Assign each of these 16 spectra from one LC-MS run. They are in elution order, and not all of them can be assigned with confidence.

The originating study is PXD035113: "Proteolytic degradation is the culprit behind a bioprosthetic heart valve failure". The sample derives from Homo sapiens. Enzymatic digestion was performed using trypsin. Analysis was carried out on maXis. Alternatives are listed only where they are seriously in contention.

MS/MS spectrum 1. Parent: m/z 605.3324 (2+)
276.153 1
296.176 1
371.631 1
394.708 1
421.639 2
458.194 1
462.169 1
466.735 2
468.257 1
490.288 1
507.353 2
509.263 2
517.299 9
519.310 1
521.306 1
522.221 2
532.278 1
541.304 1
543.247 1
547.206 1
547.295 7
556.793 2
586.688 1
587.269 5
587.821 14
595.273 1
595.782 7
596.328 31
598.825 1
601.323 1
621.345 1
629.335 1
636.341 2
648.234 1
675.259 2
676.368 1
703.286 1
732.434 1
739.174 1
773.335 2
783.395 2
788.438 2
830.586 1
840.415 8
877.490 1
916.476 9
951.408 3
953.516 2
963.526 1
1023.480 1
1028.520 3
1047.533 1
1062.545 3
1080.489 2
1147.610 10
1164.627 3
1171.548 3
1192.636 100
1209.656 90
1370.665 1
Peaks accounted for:
276.153 → y2
468.257 → y7-H2O++
517.299 → y4
532.278 → b8++
541.304 → y8++
547.295 → b4-NH3
596.328 → prec-H2O++
788.438 → b6-H2O
840.415 → y6
953.516 → y7
1209.656 → prec
Possible peptides:
#1 QKLH(cam)ELQEK (0.35)
#2 none of these (0.65)

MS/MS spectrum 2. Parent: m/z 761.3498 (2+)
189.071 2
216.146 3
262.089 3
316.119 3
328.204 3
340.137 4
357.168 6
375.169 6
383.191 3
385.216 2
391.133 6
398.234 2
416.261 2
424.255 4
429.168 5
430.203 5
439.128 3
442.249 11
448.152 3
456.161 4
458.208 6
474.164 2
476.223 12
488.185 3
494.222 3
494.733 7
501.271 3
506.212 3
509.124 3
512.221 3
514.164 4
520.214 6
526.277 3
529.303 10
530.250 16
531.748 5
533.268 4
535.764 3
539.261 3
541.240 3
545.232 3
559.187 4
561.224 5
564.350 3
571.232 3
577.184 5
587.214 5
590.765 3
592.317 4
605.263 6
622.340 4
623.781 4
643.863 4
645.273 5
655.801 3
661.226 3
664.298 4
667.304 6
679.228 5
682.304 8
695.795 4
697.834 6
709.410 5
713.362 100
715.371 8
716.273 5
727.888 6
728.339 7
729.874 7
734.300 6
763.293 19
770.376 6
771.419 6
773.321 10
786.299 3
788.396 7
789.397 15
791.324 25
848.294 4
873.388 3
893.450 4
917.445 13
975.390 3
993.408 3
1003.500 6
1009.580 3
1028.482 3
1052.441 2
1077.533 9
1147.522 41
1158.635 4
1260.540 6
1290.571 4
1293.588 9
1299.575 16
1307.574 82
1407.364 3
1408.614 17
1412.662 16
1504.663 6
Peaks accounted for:
262.089 → internal-TC(cam)
357.168 → b3-H2O
375.169 → b3
391.133 → internal-C(cam)TE
424.255 → y4-H2O
458.208 → b4-H2O
476.223 → b4
529.303 → y5
605.263 → b5
645.273 → y11-H2O++
695.795 → y12-H2O++
713.362 → y6-H2O
734.300 → b6
770.376 → y7-H2O
773.321 → b7-H2O
788.396 → y7
791.324 → b7
917.445 → y8
975.390 → b8-H2O
993.408 → b8
1028.482 → y9-H2O
1147.522 → y10
1260.540 → b11-H2O
1307.574 → y11
1408.614 → y12
Possible peptides:
#1 ITC(cam)TEEGW(ox)SPTPK (0.70)
#2 none of these (0.30)

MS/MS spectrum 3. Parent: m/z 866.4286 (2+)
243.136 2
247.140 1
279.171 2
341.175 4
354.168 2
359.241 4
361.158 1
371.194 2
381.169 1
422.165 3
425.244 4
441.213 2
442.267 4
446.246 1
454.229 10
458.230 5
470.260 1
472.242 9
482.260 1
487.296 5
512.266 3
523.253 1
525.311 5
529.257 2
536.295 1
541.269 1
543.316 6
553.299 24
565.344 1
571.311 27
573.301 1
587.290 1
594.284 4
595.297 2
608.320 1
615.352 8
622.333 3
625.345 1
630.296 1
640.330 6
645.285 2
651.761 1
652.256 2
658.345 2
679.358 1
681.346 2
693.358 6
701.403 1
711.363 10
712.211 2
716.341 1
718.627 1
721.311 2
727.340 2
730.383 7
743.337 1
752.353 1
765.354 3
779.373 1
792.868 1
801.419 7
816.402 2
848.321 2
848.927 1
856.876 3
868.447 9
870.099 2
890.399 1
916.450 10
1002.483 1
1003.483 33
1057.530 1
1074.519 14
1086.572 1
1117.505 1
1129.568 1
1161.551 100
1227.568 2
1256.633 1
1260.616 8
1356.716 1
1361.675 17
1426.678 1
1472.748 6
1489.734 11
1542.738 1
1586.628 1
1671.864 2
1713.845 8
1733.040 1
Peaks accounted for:
243.136 → b2
354.168 → b3-NH3
359.241 → y3
371.194 → b3
454.229 → b4-H2O
472.242 → b4
487.296 → y4
529.257 → y10-NH3++
543.316 → a5
553.299 → b5-H2O
571.311 → b5
615.352 → y5
640.330 → b6-H2O
658.345 → b6
681.346 → y13++
711.363 → b7-H2O
730.383 → y6
801.419 → y7
816.402 → b8
916.450 → y8
1002.483 → b10
1003.483 → y9
1074.519 → y10
1117.505 → b11
1161.551 → y11
1227.568 → b12-H2O
1260.616 → y12
1361.675 → y13
1489.734 → y14
Possible peptides:
#1 LEQTVSASDADQQALR (0.99)

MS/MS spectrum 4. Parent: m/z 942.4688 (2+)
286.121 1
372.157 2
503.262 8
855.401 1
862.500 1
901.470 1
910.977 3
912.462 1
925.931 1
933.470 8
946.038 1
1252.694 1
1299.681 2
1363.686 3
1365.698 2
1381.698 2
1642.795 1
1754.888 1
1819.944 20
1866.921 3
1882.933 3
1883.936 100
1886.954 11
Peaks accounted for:
372.157 → b3-H2O
503.262 → y4-H2O
933.470 → prec-H2O++
1363.686 → b11
1754.888 → y14
1883.936 → prec
Possible peptides:
#1 EIM(ox)ENYNIALRW(ox)TAK (0.35)
#2 none of these (0.65)

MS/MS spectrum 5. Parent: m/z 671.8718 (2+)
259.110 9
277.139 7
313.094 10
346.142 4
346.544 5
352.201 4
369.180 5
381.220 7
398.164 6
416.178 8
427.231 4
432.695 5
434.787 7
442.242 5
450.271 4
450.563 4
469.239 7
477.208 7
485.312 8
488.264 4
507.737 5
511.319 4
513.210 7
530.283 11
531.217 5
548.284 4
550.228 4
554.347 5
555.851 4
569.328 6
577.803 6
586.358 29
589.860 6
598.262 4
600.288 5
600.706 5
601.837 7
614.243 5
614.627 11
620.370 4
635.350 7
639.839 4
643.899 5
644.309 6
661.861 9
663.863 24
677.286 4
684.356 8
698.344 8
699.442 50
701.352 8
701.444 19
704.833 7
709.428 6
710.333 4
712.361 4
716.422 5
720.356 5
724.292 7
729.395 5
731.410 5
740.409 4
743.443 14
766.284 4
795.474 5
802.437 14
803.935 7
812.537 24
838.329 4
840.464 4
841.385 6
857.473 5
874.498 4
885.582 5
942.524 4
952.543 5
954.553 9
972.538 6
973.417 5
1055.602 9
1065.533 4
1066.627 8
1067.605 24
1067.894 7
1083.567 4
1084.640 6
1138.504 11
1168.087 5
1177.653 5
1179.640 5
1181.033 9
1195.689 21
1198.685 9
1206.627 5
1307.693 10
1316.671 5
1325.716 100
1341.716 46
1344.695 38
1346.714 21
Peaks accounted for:
259.110 → b2
485.312 → y4
513.210 → b5-H2O
531.217 → b5
569.328 → y5-NH3
586.358 → y5
644.309 → b6
699.442 → y6
812.537 → y7
1066.627 → y10-H2O
1067.605 → y10-NH3
1084.640 → y10
1177.653 → y11-H2O
1195.689 → y11
Possible peptides:
#1 FQ(-nh3)NSAILTIQPK (0.70)
#2 none of these (0.30)

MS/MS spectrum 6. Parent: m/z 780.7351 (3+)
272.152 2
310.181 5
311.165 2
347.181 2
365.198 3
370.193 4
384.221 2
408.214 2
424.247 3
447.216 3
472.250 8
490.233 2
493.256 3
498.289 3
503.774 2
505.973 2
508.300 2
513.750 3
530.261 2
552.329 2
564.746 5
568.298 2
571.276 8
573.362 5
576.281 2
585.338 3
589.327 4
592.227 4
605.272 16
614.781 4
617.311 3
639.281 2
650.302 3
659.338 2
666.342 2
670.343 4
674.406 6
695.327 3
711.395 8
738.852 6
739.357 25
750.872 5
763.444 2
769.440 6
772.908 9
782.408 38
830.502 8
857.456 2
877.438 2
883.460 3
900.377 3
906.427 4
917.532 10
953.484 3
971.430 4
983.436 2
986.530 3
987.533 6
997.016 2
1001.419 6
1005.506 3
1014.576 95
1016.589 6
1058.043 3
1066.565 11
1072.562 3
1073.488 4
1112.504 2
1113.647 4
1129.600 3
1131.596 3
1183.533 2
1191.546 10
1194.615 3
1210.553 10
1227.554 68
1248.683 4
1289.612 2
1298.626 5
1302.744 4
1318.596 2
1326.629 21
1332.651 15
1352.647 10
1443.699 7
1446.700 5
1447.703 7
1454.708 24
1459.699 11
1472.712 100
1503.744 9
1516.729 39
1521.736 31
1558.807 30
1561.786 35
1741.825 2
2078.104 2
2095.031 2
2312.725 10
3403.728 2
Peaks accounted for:
310.181 → b3-H2O
498.289 → b5
571.276 → internal-PSGVTE
573.362 → y5
605.272 → b12-H2O++
674.406 → y6
750.872 → y15-NH3++
830.502 → y8
917.532 → y9
1014.576 → y10
1112.504 → b11
1113.647 → y11
1227.554 → b12
1298.626 → a13
1326.629 → b13
2095.031 → b21
Possible peptides:
#1 (+26)-VTTVASHTSDSDVPSGVTEVVVK (0.40)
#2 none of these (0.60)

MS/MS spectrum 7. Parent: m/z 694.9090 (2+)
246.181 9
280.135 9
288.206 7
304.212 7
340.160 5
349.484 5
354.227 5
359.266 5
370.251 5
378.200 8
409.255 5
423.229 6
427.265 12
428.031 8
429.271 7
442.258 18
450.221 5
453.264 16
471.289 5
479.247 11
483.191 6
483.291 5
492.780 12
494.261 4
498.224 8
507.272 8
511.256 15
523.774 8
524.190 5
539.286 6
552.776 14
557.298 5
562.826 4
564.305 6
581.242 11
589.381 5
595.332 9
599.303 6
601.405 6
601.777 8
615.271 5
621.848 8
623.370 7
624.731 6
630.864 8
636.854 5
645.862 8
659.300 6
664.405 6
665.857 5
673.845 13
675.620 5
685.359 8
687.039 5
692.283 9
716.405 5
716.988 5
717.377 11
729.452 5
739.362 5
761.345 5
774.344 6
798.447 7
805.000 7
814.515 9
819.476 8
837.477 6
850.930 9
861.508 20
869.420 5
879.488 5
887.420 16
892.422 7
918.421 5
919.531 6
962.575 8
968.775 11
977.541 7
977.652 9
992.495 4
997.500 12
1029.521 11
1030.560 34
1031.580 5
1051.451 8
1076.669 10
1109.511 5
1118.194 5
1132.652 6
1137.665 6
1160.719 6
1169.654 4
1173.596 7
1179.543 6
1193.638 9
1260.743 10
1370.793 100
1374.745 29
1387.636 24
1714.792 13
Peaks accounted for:
246.181 → y2
359.266 → y3
409.255 → b3-H2O
427.265 → b3
442.258 → b7-H2O++
471.289 → y4-NH3
507.272 → b8-NH3++
621.848 → b10++
861.508 → y7
1030.560 → b8
Possible peptides:
#1 (cam)-QKLTPLYELVK (0.25)
#2 QK(cam)LTPLYELVK (0.10)
#3 none of these (0.65)

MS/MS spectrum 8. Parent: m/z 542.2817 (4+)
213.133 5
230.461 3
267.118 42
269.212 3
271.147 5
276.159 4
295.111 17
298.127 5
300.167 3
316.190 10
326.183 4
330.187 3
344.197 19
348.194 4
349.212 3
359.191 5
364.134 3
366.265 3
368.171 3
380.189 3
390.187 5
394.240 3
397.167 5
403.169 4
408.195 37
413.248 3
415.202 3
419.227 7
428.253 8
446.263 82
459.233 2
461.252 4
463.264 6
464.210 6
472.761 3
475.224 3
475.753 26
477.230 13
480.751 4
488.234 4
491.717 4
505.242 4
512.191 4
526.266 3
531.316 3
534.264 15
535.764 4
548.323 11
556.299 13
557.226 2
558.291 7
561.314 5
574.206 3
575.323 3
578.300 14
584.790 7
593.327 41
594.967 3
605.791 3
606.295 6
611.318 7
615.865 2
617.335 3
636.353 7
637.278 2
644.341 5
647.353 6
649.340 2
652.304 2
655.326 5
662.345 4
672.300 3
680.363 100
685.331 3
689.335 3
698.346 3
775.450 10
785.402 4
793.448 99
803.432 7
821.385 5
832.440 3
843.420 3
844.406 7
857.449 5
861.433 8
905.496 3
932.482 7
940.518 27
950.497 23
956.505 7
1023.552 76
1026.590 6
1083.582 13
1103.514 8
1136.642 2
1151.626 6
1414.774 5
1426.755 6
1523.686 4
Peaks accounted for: no ion series assigned
Possible peptides: unidentified

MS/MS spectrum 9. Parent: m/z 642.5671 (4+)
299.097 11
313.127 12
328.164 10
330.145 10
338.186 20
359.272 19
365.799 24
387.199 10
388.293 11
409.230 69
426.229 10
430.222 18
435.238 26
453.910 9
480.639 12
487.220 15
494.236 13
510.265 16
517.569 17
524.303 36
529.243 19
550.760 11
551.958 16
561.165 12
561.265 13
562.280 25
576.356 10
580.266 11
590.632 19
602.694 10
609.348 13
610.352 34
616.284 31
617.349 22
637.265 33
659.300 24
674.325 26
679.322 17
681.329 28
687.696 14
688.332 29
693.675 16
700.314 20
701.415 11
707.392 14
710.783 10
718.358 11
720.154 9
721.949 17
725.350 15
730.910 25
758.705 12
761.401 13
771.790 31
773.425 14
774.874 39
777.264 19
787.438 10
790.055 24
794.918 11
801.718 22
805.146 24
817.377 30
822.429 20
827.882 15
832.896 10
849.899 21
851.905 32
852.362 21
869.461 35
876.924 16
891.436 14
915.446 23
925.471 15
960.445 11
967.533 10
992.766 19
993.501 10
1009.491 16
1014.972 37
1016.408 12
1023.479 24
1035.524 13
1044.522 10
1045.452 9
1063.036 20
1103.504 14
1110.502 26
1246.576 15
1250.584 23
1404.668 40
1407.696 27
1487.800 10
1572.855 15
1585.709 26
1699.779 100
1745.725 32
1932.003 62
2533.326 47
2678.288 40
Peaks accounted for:
409.230 → y3
426.229 → y7-H2O++
435.238 → y7++
529.243 → b12+++
609.348 → y5
681.329 → b5
849.899 → b13++
869.461 → y7
1014.972 → b16-NH3++
1023.479 → b16++
1585.709 → b12
Possible peptides:
#1 FFTREPQDTYHYLP(ox)FSLPHR (0.40)
#2 none of these (0.60)

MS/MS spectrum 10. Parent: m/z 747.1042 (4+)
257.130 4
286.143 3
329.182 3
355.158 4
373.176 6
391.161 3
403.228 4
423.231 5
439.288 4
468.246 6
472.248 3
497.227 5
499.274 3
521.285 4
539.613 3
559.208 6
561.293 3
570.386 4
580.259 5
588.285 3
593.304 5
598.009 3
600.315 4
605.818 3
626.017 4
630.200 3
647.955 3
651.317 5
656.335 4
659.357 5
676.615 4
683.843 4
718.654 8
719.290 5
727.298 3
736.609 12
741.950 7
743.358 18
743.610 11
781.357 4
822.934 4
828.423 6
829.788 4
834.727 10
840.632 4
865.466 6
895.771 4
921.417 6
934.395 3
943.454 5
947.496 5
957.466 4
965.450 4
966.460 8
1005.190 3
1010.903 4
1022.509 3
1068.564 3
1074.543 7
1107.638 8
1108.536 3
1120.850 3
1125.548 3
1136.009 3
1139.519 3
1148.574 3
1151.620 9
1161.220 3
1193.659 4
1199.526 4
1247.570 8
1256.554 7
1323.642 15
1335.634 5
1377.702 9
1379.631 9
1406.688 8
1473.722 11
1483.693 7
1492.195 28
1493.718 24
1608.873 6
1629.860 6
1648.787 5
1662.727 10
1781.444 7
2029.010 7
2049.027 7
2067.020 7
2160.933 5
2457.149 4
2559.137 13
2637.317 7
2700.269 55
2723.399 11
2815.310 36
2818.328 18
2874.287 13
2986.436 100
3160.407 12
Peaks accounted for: no ion series assigned
Possible peptides: no reliable match

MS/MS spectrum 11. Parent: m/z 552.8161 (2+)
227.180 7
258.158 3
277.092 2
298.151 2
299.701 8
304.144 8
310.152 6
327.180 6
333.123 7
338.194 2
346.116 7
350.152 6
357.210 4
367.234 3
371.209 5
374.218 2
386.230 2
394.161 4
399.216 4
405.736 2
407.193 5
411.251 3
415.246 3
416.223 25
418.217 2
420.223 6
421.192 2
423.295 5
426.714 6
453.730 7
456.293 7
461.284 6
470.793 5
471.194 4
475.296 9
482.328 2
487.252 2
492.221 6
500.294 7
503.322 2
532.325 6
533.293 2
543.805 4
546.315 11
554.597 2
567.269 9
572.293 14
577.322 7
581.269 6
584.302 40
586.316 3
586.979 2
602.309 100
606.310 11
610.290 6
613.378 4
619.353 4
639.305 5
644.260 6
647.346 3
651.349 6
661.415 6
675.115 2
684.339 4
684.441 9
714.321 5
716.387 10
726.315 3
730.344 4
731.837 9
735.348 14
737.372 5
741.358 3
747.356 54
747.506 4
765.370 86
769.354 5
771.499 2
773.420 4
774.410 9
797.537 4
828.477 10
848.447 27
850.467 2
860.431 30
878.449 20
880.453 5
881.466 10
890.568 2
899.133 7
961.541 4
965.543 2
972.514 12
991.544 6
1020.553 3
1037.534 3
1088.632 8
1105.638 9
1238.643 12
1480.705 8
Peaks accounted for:
258.158 → y2
327.180 → y3-H2O
350.152 → internal-YW
416.223 → y4
503.322 → b4
543.805 → prec-H2O++
584.302 → y5-H2O
602.309 → y5
747.356 → y6-H2O
765.370 → y6
860.431 → y7-H2O
878.449 → y7
991.544 → y8
Possible peptides:
#1 LLIYWAST(-h2o)R (0.75)
#2 LLIYWAS(-h2o)TR (0.10)

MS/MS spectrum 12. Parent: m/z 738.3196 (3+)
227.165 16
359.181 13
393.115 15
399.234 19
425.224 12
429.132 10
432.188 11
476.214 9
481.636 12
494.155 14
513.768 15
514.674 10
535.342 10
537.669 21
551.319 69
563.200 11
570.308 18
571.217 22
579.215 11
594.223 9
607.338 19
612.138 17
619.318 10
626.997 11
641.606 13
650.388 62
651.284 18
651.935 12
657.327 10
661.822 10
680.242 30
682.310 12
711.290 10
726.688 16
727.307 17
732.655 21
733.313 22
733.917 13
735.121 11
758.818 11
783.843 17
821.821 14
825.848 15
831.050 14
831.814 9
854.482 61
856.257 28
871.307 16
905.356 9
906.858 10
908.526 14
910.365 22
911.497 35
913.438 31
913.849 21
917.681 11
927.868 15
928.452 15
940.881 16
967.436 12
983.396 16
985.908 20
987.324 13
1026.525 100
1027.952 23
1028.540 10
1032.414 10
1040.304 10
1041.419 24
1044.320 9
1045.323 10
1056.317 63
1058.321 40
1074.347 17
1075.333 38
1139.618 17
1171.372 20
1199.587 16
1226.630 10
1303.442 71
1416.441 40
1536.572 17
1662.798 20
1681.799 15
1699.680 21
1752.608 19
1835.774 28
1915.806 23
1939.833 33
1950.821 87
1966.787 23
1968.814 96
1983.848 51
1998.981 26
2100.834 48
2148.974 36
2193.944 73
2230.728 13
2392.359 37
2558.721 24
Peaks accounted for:
359.181 → b3
399.234 → y7++
513.768 → y10++
551.319 → y5
570.308 → y11++
650.388 → y6
732.655 → prec-NH3+++
854.482 → y8
911.497 → y9
987.324 → b9
1026.525 → y10
1041.419 → y20-H2O++
1074.347 → b10
1139.618 → y11
1226.630 → y12
1950.821 → y19-H2O
1968.814 → y19
Possible peptides:
#1 IMNGEADAM(ox)SLDGGFVYIAGK and a calcium ion in place of two protons (+37.947 Da), position not fixed by the fragments (0.65)
#2 IM(ox)NGEADAMSLDGGFVYIAGK with a calcium ion in place of two protons (+37.947 Da); the site is not settled (0.25)

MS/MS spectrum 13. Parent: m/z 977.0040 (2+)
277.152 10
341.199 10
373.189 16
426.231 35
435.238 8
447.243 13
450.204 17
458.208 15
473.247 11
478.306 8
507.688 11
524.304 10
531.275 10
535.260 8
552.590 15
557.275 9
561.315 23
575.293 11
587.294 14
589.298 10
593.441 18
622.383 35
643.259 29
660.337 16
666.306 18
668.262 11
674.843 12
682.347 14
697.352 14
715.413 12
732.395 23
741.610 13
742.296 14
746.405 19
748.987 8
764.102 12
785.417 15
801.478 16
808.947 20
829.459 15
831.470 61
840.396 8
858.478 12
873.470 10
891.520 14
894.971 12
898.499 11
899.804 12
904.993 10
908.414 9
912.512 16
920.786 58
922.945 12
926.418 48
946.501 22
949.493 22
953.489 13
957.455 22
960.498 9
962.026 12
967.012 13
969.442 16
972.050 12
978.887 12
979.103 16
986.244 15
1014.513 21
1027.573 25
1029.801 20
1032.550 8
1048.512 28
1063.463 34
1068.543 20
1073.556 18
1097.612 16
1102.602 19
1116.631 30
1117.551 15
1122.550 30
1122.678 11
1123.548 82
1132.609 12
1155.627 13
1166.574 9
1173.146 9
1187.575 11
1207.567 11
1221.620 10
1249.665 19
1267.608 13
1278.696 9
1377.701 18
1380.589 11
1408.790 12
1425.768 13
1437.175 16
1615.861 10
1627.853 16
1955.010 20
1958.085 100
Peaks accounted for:
732.395 → b6
831.470 → b7
908.414 → y8-H2O
926.418 → y8
1027.573 → b9
1122.550 → y10
1221.620 → y11
1615.861 → b14
Possible peptides:
#1 VEKFDLVPVPTNLYGDF (0.75)
#2 none of these (0.25)

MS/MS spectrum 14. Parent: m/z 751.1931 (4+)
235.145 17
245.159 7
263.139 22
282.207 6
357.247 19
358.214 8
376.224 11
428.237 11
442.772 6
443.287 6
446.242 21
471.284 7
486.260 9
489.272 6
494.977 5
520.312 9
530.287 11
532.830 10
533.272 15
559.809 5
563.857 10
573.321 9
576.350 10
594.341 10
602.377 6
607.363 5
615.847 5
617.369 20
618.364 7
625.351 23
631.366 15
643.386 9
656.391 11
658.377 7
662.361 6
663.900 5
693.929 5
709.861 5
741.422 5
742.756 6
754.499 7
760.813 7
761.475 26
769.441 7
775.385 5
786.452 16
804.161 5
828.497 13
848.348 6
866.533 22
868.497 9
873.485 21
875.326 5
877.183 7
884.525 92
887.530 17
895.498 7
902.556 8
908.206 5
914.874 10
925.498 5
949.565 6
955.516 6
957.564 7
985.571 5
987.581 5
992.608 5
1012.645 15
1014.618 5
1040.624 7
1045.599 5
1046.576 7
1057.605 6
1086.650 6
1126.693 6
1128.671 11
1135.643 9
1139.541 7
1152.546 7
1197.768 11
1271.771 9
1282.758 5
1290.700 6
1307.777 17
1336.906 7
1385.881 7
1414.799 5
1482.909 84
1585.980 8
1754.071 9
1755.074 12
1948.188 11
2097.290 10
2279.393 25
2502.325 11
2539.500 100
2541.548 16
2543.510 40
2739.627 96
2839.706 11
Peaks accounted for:
235.145 → a2
263.139 → b2
357.247 → y3
358.214 → b3-H2O
376.224 → b3
442.772 → y8++
446.242 → b7-NH3++
494.977 → y13+++
520.312 → y4
533.272 → internal-SPYK(cam)
615.847 → b10-H2O++
617.369 → y5
786.452 → internal-PYK(cam)LNL
884.525 → y8
914.874 → b24+++
1385.881 → y12
1482.909 → y13
1754.071 → y16
1755.074 → y16 isotope
2279.393 → y20
2539.500 → y22
2739.627 → y24
Possible peptides:
#1 YVLSPYK(cam)LNLVATPLFLKPGIPYPIK (0.35)
#2 none of these (0.65)

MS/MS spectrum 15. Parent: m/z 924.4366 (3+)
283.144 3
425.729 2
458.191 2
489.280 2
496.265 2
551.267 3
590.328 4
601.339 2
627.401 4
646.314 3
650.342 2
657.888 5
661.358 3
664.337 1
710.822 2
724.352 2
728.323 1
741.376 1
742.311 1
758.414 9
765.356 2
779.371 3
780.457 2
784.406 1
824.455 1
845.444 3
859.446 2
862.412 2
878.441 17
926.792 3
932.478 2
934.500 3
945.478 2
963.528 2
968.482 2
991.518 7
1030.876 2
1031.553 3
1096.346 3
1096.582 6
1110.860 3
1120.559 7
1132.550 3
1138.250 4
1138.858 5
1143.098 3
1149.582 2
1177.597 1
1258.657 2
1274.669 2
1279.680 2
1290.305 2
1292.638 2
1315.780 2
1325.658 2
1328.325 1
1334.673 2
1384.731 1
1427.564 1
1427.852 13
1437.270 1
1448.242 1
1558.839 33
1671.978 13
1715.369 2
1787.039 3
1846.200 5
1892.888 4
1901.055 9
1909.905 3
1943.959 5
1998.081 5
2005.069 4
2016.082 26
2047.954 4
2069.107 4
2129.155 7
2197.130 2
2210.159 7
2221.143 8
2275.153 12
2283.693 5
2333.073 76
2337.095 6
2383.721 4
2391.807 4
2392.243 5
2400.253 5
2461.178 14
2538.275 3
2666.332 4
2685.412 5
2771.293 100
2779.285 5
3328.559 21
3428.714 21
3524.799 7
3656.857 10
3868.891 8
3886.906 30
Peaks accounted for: no ion series assigned
Possible peptides: unidentified

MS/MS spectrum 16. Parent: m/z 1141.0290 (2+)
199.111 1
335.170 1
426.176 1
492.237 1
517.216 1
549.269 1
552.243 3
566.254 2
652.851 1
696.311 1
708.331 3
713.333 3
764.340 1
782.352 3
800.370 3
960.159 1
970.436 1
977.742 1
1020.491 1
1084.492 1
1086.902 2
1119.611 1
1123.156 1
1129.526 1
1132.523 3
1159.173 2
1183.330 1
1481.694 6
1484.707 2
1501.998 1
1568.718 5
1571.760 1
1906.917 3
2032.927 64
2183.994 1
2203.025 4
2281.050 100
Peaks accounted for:
492.237 → y4
552.243 → internal-P(ox)GFFS
566.254 → b5
713.333 → b6
782.352 → b7-H2O
800.370 → b7
1132.523 → prec-NH3++
1481.694 → y13
1568.718 → y14
2032.927 → y18
2281.050 → prec
Possible peptides:
#1 TFP(ox)GFFSPMLGEFVSETESR (0.40)
#2 none of these (0.60)